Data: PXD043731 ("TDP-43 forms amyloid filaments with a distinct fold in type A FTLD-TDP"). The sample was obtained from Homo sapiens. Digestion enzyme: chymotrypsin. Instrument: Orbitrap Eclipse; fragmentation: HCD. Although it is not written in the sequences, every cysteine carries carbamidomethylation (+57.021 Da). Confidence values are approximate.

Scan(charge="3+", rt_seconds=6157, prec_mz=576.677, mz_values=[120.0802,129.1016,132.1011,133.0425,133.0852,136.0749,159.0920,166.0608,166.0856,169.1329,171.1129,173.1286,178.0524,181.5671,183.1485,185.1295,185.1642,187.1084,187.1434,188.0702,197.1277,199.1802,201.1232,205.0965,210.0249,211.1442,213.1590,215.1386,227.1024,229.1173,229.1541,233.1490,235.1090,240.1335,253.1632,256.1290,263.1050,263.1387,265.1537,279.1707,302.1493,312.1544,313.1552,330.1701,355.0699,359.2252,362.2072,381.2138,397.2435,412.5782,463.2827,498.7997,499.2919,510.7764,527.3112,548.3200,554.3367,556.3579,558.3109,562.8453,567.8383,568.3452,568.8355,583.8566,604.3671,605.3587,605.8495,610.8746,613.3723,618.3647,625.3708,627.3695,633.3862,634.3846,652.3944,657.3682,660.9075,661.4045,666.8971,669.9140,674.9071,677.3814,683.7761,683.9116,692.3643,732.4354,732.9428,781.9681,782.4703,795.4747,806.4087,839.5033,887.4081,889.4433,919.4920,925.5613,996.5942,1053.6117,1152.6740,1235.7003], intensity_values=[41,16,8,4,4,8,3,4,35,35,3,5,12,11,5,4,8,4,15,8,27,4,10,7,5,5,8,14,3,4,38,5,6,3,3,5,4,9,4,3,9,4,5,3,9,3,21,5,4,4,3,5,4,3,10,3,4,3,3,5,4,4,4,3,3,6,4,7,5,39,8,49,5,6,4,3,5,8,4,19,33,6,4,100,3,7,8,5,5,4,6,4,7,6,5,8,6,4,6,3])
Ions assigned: y1 +F (166.0856), y2 +V (265.1537), y3 +P (362.2072), y7 (732.4354), b8 (925.5613), b8++ (463.2827), b9 +A (996.5942), b9++ (498.7997), b10 +G (1053.6117), b10++ (527.3112), b11 +V (1152.6740), b12++ +T (627.3695), b13++ +L (683.9116), b15++ +PV (781.9681), b2-NH3 (253.1632), b11-H2O++ (567.8383), b12-H2O++ (618.3647), b13-H2O++ (674.9071), internal PV-CO (169.1329), internal VA (171.1129), internal VT-CO (173.1286), internal LP-CO (183.1485), internal TL-CO (187.1434), internal PV (197.1277), internal VT (201.1232), internal LP (211.1442), internal TL (215.1386), imm. F (120.0802), b11-H2O++ isotope (568.3452), b15++ isotope (782.4703)
Putative peptide: IRAKKDNVAGVTLPVF
Est. probability: 99%
Elemental formula: C79H134N22O21
Monoisotopic mass: 1727.0094 Da
Backbone bonds with an ion: 8 of 15
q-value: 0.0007
From protein: V-type proton ATPase subunit D (ATP6V1D, Q9Y5K8)
Residues: 94-109
Protein's organism: Homo sapiens
Measured neutral mass: 1727.009 Da
Cleavage: one end was not made by the enzyme
Residues the ladder does not order: I1-V8